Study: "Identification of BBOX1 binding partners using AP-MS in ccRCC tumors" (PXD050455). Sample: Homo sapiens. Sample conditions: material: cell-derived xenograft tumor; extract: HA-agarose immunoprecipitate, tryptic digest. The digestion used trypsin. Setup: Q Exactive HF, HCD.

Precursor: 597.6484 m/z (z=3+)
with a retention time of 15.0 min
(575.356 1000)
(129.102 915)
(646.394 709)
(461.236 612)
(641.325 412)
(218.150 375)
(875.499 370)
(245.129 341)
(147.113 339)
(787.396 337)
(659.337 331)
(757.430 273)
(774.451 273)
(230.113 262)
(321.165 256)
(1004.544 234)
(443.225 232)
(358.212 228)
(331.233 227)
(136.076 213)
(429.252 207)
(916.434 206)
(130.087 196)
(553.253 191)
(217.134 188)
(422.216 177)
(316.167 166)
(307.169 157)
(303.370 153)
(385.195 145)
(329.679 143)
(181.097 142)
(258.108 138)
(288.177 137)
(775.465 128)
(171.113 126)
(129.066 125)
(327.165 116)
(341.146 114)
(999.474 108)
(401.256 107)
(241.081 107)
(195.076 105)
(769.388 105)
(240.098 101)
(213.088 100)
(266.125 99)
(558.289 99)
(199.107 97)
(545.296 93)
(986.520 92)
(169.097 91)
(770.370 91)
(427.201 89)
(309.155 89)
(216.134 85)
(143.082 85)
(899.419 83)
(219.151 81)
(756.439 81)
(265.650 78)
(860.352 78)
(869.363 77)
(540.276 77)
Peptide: KSTGSPTQETQAPFIAK, probability 99%
Modified residues: none | Error: +1.3 ppm | Protein match: Isoform 2 of Zinc finger protein 185 (ZNF185, O15231-2) | Protein positions: 62-78 | Protein's organism: Homo sapiens | Observed mass: 1789.923 Da
Interpreted peaks:
(575.356 1000) y5
(129.102 915) y1-H2O
(646.394 709) y6
(461.236 612) b5
(641.325 412) b7-H2O
(218.150 375) y2
(875.499 370) y8
(245.129 341) internal-PF
(147.113 339) y1
(787.396 337) b8
(659.337 331) b7
(757.430 273) y7-NH3
(774.451 273) y7
(230.113 262) internal-TQ
(321.165 256) b7-H2O++
(1004.544 234) y9
(443.225 232) b5-H2O
(358.212 228) internal-PFI
(331.233 227) y3
(136.076 213) ?
(429.252 207) y8-H2O++
(916.434 206) b9
(130.087 196) y1-NH3
(553.253 191) ?
(217.134 188) internal-PF-CO
(422.216 177) ?
(316.167 166) internal-APF
(307.169 157) ?
(303.370 153) ?
(385.195 145) b8-H2O++
(329.679 143) ?
(181.097 142) ?
(258.108 138) internal-QE
(288.177 137) ?
(775.465 128) ?
(171.113 126) ?
(129.066 125) ?
(327.165 116) internal-PTQ
(341.146 114) ?
(999.474 108) b10-H2O
(401.256 107) ?
(241.081 107) ?
(195.076 105) ?
(769.388 105) b8-H2O
(240.098 101) internal-QE-H2O
(213.088 100) ?
(266.125 99) ?
(558.289 99) b6
(199.107 97) b2-NH3
(545.296 93) ?
(986.520 92) ?
(169.097 91) internal-AP
(770.370 91) b8-NH3
(427.201 89) ?
(309.155 89) internal-PTQ-H2O
(216.134 85) b2
(143.082 85) ?
(899.419 83) b9-NH3
(219.151 81) ?
(756.439 81) ?
(265.650 78) ?
(860.352 78) ?
(869.363 77) ?
(540.276 77) b6-H2O